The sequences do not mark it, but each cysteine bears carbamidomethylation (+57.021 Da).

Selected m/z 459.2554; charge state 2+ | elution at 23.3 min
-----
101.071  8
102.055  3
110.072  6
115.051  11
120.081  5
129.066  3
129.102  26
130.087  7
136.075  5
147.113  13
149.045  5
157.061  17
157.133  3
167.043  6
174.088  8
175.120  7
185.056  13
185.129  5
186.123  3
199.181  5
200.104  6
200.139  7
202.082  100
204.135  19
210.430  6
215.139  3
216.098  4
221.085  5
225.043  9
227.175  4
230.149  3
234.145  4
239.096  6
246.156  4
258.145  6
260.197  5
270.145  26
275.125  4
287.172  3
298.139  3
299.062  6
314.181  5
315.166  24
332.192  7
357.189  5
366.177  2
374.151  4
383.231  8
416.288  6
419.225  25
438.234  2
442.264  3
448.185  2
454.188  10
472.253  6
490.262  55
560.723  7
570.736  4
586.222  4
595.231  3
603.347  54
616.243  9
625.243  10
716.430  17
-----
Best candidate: SNILASQGK, probability 0.50; else SNLLASQGK, probability 0.50
Leucine and isoleucine cannot be told apart here.
Observed mass: 916.496 Da
Fragment assignments (first sequence): 101.071 -> Imm-Q | 129.102 -> y1-H2O | 130.087 -> y1-NH3 | 147.113 -> y1 | 157.133 -> internal LA-CO | 174.088 -> a2 | 185.056 -> b2-NH3 | 185.129 -> internal LA | 186.123 -> y2-H2O | 199.181 -> internal IL-CO | 202.082 -> b2 | 204.135 -> y2 | 216.098 -> internal SQ | 227.175 -> internal IL | 287.172 -> a3 | 298.139 -> b3-NH3 | 314.181 -> y3-H2O | 315.166 -> b3 | 332.192 -> y3 | 419.225 -> y4 | 472.253 -> y5-H2O | 490.262 -> y5 | 603.347 -> y6 | 716.430 -> y7

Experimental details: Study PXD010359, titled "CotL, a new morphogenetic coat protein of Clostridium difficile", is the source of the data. The material is from Clostridioides difficile 630. Conditions of this sample: strain: 630; material: spores; extract: total spore proteins, urea 8 M. The proteins underwent trypsin digestion. Recorded with HCD fragmentation (instrument: Q Exactive HF).